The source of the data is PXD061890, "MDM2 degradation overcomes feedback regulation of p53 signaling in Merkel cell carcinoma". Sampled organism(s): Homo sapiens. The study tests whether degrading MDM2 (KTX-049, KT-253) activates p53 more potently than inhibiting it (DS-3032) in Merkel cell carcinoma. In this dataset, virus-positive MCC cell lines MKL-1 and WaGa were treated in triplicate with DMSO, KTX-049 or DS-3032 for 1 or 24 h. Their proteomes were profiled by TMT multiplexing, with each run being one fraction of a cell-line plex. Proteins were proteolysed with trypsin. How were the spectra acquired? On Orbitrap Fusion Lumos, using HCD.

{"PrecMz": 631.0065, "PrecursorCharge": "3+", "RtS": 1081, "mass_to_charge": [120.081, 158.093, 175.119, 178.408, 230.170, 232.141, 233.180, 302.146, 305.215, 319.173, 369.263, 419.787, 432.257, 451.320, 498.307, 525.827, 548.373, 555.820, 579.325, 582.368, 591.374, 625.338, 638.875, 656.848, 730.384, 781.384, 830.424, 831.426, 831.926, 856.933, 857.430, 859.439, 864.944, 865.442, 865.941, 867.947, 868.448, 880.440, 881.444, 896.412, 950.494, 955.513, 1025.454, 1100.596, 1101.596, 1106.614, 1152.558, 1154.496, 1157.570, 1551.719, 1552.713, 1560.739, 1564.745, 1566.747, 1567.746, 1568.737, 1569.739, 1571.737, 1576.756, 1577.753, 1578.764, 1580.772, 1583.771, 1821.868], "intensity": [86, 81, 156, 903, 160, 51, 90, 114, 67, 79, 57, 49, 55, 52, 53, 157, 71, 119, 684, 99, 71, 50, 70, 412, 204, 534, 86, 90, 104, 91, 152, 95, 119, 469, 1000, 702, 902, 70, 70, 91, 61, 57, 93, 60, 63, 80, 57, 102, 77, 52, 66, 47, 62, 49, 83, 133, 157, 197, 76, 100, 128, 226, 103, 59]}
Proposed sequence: [TMTpro]-K[TMTpro]EEDSDFISGR - near certain, 99%
Error: -0.2 ppm
Cleavages seen: 9 of 10
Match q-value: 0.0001
What each peak is:
579.325  y5
781.384  y7
656.848  b6^2
730.384  b7^2
175.119  y1
555.820  b4^2
302.146  y3-17
1154.496  y10
1025.454  y9
896.412  y8
120.081  imm F
158.093  y1-17
319.173  y3
305.215  whole tag
369.263  b1^2
432.257  y4
498.307  b3^2
232.141  y2
625.338  prec-17^3